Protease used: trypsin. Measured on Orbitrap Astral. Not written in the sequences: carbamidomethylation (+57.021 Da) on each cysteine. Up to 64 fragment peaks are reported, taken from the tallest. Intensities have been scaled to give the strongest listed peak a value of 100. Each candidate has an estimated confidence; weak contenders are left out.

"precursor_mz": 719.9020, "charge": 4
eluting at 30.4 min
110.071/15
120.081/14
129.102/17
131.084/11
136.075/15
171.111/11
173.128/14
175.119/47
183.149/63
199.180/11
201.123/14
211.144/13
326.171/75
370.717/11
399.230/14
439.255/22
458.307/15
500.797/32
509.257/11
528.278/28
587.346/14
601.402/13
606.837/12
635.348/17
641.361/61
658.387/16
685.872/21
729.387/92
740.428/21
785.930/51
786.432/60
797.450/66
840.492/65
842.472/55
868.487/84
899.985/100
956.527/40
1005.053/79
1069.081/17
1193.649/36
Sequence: RIEELVGAPIDIISTGPDRNETIVLR
How sure: high
Mods: none; Chemical formula: C125H214N36O41; Calculated mass: 2875.5767 Da; Backbone bonds with an ion: 17 of 25; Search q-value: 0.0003; Measured neutral mass: 2875.579 Da; Order not fixed by the main ion series: R1-E3, P17-D18, R19-E21, T22-L25
Marked peaks: y16(2+) = 899.985, y13(2+) = 729.387, b8 = 868.487, y18(2+) = 1005.053, int PID = 326.171, b7 = 797.450, a8 = 840.492, int PI-28 = 183.149, b5 = 641.361, y14(2+) isotope = 786.432, y15(2+) = 842.472, y14(2+) = 785.930, y1 = 175.119, y17(2+) = 956.527, b11 = 1193.649, y8(2+) = 500.797, b4 = 528.278, int PIDI = 439.255, y12(2+) = 685.872, b6 = 740.428, y20(2+) = 1069.081, y11(2+) = 635.348, int IS-28 = 173.128, int IS = 201.123, b3 = 399.230, y5 = 601.402, int PI = 211.144, y10(2+) = 606.837, b6(2+) = 370.717